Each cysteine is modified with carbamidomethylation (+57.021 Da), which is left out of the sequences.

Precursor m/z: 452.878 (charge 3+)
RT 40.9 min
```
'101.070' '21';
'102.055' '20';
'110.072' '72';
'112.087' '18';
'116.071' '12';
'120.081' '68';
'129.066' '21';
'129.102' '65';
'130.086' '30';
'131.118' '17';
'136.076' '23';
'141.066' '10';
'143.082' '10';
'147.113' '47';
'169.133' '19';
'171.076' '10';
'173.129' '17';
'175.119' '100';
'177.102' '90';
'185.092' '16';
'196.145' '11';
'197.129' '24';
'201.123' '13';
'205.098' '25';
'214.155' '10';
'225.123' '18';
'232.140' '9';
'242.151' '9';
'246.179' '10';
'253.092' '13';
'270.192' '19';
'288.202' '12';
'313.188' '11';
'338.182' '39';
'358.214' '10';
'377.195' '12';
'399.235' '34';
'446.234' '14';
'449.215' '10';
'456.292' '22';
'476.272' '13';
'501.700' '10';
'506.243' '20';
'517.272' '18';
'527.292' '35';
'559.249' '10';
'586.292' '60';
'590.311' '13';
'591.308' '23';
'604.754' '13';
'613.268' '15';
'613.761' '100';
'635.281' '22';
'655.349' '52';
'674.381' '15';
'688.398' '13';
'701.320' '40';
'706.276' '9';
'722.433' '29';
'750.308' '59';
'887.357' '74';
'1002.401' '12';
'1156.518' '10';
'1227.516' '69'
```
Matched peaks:
- y1, 175.119
- y3, 377.195
- y4, 506.243
- y5, 635.281
- y6, 750.308
- y7, 887.357
- y8, 1002.401
- y8++, 501.700
- b2, 242.151
- y10-H2O++, 613.268
- y10-NH3++, 613.761
- b2-NH3, 225.123
- a2, 214.155
- immonium Q, 101.070
- immonium E, 102.055
- immonium H, 110.072
- immonium R-NH3, 112.087
Putative IDs:
1) IQLDHDEEMAR - almost certain
Modifications: none | Molecular formula: C55H89N17O21S | Bond coverage: 8 of 10 | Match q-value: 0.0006 | Precursor neutral mass: 1355.612 Da

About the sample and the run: Derived from Drosophila melanogaster. Enzymatic digestion was performed using trypsin. These spectra were measured on Q Exactive.